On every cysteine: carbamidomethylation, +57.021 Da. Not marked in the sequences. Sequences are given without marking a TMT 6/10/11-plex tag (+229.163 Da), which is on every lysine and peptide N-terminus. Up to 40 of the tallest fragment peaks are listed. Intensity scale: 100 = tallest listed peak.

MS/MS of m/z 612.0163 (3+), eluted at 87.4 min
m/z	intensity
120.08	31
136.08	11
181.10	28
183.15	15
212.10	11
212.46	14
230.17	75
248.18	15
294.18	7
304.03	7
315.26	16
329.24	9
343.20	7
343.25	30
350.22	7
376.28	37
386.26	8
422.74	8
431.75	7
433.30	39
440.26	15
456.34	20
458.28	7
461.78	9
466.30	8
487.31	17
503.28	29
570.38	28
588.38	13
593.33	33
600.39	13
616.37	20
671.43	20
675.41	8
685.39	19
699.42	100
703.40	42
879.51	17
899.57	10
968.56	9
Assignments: 376.28 y(1)+ +K, 433.30 y(2)+ +G, 593.33 y(3)+ +C, 343.25 b(1)+ +L, 503.28 b(2)+ +C, 616.37 b(3)+ +L, 703.40 b(4)+ +S, 685.39 b(4)-H2O+, 315.26 a(1)+, 588.38 a(3)+, 675.41 a(4)+, 230.17 cleaved tag
Best candidate: LCLSPLTNLCGK [firm]
Mass error: +0.7 ppm; Explained intensity: 44%; Cleavages seen: 7 of 11; Protein's organism: Mus musculus; Measured neutral mass: 1833.027 Da

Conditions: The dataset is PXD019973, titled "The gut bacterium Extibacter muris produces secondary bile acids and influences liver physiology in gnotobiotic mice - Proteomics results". Species: Mus musculus. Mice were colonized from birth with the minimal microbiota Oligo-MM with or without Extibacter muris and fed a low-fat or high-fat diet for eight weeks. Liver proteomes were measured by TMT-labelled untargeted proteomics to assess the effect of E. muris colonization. The sample: material: liver. enzyme=trypsin. Acquisition instrument: Q Exactive HF.